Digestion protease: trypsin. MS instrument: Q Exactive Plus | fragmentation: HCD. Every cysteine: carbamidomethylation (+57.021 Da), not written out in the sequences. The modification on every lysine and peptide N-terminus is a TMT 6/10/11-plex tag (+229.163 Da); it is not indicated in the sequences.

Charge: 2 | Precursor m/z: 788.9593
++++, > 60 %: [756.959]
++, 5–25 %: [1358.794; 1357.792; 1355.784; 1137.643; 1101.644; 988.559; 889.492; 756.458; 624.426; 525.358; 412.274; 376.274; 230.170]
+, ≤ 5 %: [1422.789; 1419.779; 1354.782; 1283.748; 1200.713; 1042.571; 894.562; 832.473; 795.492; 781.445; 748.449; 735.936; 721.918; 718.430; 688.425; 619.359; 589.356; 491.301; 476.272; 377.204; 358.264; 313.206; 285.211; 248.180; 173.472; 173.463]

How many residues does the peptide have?
The peptide has 10 residues.

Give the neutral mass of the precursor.
That works out to 1575.904 Da: (m/z − 1.00728) × 2.

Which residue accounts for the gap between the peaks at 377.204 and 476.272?
It works out to 99.068, which fits valine (V) (residue mass 99.068).

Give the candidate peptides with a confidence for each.
M(+15.99)VLVGNVQDK
Probability: 0.99

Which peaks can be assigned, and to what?
230.170 = tag ion; 358.264 = y1-H2O; 376.274 = y1; 377.204 = b1; 412.274 = b2-CH4SO; 476.272 = b2; 491.301 = y2; 525.358 = b3-CH4SO; 589.356 = b3; 619.359 = y3; 624.426 = b4-CH4SO; 688.425 = b4; 718.430 = y4; 756.959 = parent-CH4SO++; 795.492 = b6-CH4SO; 832.473 = y5; 889.492 = y6; 894.562 = b7-CH4SO; 988.559 = y7; 1101.644 = y8; 1137.643 = b9-CH4SO; 1200.713 = y9

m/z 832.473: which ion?
Ion: y5. m/z: 832.473. Corresponds to the last 5 residues (NVQDK), charge 1+.

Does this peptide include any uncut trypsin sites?
Missed sites: 0.